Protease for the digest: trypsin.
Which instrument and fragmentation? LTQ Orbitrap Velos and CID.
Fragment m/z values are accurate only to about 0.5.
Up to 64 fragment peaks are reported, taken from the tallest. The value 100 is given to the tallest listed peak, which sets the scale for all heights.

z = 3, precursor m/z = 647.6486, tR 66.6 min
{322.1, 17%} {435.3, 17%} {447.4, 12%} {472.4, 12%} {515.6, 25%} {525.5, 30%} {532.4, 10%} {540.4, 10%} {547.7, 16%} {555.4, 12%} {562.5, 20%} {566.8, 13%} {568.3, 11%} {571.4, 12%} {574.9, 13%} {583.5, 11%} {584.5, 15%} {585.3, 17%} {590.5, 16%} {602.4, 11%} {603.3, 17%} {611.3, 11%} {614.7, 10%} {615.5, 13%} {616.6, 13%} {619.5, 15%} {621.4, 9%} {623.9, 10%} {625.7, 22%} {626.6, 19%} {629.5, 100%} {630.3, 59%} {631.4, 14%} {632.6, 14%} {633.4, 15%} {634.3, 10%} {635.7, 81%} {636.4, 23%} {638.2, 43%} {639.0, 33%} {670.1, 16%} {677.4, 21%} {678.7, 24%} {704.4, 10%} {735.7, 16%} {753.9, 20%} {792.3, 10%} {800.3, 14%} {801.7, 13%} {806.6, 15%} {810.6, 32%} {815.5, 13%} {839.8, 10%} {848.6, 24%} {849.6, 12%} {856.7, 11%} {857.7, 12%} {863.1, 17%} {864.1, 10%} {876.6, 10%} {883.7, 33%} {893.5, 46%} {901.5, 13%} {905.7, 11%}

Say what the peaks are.
| m/z | ion |
|---|---|
| 322.1 | y2 |
| 435.3 | y3 |
| 677.4 | y5 |
| 806.6 | y6 |
| 893.5 | y7 |
| 571.4 | y9++ |
| 635.7 | y10++ |
| 857.7 | y14++ |
| 585.3 | b5 |
| 901.5 | b8 |
| 753.9 | b13++ |
| 810.6 | b14++ |
| 883.7 | b15++ |
| 568.3 | b10++ or b5-NH3 |
| 800.3 | b7 or y13++ |

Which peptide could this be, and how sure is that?
1) LNDELSQTFSENQIFR [99%]